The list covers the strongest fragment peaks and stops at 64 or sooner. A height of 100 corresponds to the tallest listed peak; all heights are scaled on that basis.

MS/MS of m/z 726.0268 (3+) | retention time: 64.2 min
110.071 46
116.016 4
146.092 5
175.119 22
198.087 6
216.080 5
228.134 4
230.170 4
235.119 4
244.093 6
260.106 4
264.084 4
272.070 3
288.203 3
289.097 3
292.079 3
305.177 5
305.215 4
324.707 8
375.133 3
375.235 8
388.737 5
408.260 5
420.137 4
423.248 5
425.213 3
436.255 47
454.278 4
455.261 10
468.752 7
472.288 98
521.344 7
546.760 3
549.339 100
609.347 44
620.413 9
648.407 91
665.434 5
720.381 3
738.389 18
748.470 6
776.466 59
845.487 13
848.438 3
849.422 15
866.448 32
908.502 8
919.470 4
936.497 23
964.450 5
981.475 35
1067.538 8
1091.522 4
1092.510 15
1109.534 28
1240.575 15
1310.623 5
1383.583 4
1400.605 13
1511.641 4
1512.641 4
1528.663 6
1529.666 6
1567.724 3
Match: (+304.21)-MLVQC(+57.02)MQDQEHPSIR
Conf.: 0.99
PTMs: a TMTpro tag on the N-terminus and carbamidomethylation on C5; Formula: C84[13C]7H151N25[15N]2O28S3; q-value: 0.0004; Protein's organism: Mus musculus
Peak annotations: y1 (175.119); y2 (288.203); y3 (375.235); y4 (472.288); y5 (609.347); y5++ (305.177); y6 (738.389); y7 (866.448); y8 (981.475); y9 (1109.534); y10 (1240.575); y11 (1400.605); y12 (1528.663); b1 (436.255); b2 (549.339); b3 (648.407); b4 (776.466); b5 (936.497); b6 (1067.538); b8 (1310.623); b10 (1567.724); y4-H2O (454.278); y4-NH3 (455.261); y4-NH3++ (228.134); y6-H2O (720.381); y7-H2O (848.438); y7-NH3 (849.422); y7-NH3++ (425.213); y8-NH3 (964.450); y9-H2O (1091.522); y9-NH3 (1092.510); y9-NH3++ (546.760); y11-NH3 (1383.583); y12-NH3 (1511.641); b5-NH3 (919.470); a1 (408.260); a2 (521.344); a3 (620.413); a4 (748.470); a5 (908.502); internal HP (235.119); internal QD (244.093); internal MQ (260.106); internal C(+57.02)M-CO (264.084); internal QC(+57.02) (289.097); internal C(+57.02)M (292.079); internal MQD (375.133); internal QC(+57.02)M (420.137); imm. H (110.071); intact tag (305.215); y12-NH3 iso1 (1512.641); y12 iso1 (1529.666)

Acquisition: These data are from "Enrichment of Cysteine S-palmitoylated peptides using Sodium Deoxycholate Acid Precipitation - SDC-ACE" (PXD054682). Organisms in this study: Acyrthosiphon pisum and Mus musculus. Cleaved with trypsin. MS/MS fragmentation: HCD.